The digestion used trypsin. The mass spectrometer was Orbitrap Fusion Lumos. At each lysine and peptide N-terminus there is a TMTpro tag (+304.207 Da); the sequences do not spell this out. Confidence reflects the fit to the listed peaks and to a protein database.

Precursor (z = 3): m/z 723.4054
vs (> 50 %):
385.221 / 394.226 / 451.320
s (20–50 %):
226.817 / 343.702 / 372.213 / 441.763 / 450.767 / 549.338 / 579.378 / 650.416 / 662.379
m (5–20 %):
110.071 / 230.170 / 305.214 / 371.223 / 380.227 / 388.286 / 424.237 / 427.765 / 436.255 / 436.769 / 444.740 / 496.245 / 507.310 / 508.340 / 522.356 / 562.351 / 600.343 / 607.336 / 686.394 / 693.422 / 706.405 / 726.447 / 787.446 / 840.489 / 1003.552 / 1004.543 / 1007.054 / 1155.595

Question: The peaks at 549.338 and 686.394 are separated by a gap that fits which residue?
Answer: The two peaks differ by 137.056; this matches histidine (H), residue mass 137.059.

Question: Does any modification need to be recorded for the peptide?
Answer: No.

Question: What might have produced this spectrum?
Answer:
- MIHTLLGEENFQK 99%

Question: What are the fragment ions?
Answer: y1 +K at 451.32, y2 +Q at 579.38, y3 +F at 726.45, y4 +N at 840.49, y7 +GEE at 1155.60, b1 +M at 436.26, b2 +I at 549.34, b3 +H at 686.39, b3^2 at 343.70, b4 +T at 787.45, b4^2 at 394.23, b5^2 +L at 450.77, b6^2 +L at 507.31, b8^2 +GE at 600.34, y2-NH3 at 562.35, b4-H2O^2 at 385.22, b5-H2O^2 at 441.76, imm(H) at 110.07, tag ion at 305.21